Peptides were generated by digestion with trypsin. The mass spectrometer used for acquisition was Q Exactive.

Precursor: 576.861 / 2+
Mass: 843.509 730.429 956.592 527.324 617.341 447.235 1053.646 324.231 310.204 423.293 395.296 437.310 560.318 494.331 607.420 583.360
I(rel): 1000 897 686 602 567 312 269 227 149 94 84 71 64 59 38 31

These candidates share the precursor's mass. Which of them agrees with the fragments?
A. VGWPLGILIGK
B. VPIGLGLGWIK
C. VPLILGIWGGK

Answer: C, VPLILGIWGGK.

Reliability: firm, 99%
Peak identities: y8 at 843.51, y7 at 730.43, y9 at 956.59, y10++ at 527.32, y6 at 617.34, y4 at 447.24, y10 at 1053.65, internal PLI at 324.23, b4 at 423.29, internal PLIL at 437.31, y5 at 560.32, internal PLILG at 494.33, internal PLILGI at 607.42